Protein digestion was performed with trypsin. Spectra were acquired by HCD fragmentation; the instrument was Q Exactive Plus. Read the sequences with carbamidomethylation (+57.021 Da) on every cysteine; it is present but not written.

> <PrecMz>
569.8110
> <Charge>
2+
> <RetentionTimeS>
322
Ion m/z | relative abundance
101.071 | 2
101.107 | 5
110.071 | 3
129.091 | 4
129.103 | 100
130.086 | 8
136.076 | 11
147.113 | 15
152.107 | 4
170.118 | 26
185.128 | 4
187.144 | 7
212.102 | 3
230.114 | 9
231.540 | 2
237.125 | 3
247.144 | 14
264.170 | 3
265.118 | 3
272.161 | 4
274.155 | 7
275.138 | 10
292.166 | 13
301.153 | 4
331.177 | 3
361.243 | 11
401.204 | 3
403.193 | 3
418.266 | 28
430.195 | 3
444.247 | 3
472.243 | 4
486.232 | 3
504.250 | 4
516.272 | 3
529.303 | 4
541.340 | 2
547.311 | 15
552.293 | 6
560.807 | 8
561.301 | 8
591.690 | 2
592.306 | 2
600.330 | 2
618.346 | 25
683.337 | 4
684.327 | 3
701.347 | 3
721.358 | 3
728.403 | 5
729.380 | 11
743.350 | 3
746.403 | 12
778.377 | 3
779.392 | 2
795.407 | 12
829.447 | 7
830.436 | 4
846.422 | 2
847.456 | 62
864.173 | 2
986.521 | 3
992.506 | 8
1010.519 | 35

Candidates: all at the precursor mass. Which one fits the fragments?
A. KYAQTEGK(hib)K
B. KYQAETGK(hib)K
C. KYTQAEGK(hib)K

Final answer: C, KYTQAEGK(hib)K. Matched b and y ions by option: 12 for A, 9 for B and 14 for C.

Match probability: 90%
Fragment matches:
147.113  y1
361.243  y2
418.266  y3
547.311  y4
274.155  y4^2+
618.346  y5
746.403  y6
847.456  y7
1010.519  y8
292.166  b2
592.306  b5
721.358  b6
778.377  b7
992.506  b8
129.103  y1-H2O
130.086  y1-NH3
529.303  y4-H2O
600.330  y5-H2O
728.403  y6-H2O
729.380  y6-NH3
829.447  y7-H2O
830.436  y7-NH3
275.138  b2-NH3
504.250  b4-NH3
101.107  a1
264.170  a2
560.807  precursor-H2O^2+
561.301  precursor-NH3^2+
212.102  internal TQ-H2O
230.114  internal TQ
237.125  internal YT-CO
265.118  internal YT
272.161  internal GK(hib)
301.153  internal TQA
401.204  internal EGK(hib)
430.195  internal TQAE
472.243  internal AEGK(hib)
101.071  imm Q
136.076  imm Y